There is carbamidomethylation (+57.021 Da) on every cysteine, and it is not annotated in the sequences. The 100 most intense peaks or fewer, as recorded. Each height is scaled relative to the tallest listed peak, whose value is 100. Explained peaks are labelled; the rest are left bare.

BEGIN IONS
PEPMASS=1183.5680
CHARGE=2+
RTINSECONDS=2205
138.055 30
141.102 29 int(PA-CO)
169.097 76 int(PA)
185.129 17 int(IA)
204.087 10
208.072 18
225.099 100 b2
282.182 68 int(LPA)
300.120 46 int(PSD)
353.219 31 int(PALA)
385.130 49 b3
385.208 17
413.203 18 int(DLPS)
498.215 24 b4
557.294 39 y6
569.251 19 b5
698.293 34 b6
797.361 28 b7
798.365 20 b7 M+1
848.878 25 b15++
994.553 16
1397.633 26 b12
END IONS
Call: SHCIAEVKEDDLPSDLPALAAD
Estimated probability: 0.90
PTMs: only the fixed ones | Molecular formula: C100H160N26O38S | Share of listed intensity explained: 88% | Cleavages seen: 9 of 21 | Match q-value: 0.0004

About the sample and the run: Biological source: Equus caballus. Experimental condition: material: synovial fluid; extract: native (no depletion). Peptides were produced with trypsin as the protease. Spectrometer: Q Exactive.